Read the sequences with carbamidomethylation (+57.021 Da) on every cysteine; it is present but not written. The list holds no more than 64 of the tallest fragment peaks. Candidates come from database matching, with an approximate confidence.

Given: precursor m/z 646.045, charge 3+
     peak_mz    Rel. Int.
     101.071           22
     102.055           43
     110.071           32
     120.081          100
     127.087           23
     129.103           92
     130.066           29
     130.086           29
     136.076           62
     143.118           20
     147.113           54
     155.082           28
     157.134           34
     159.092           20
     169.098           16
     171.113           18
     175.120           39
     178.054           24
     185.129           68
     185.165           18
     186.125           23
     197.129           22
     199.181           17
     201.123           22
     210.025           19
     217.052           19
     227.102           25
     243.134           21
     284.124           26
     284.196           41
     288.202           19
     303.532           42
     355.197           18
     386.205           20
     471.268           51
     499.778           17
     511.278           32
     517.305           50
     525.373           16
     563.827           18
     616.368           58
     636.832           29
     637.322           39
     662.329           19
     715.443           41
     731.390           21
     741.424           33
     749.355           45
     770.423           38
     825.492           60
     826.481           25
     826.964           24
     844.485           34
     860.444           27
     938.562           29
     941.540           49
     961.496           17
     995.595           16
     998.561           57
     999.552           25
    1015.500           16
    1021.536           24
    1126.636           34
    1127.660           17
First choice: KIAVIAGDGIGPEVVGEAIK, 0.90
Cleavages seen: 9 of 19 | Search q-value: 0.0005 | Protein: 3-isopropylmalate dehydrogenase (leuB, A0ABT6TKA6) | Protein positions: 6-25 | Neutral mass: 1935.113 Da | Order not fixed by the main ion series: K1-I5, A6-G9, G16-I19
Annotation: 129.10 = y1-H2O, 825.49 = b9, 616.37 = y6, 998.56 = y10, 147.11 = y1, 471.27 = y9²⁺, 517.31 = y5, 941.54 = y9, 102.06 = imm. E, 715.44 = y7, 284.20 = internal IAV, 844.49 = y8, 938.56 = b10, 130.09 = y1-NH3, 284.12 = internal GPE, 826.48 = y8-H2O, 499.78 = y10²⁺, 995.60 = b11, 525.37 = b5

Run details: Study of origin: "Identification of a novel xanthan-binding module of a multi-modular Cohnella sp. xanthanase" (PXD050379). Species of origin: Cohnella sp. Sample details: strain: 56 VKM B-36720; genome: JAZDQE000000000; material: culture supernatant (secretome); extract: in-gel tryptic digest. Protein cleavage by trypsin. Instrument: Q Exactive HF; fragmentation: HCD.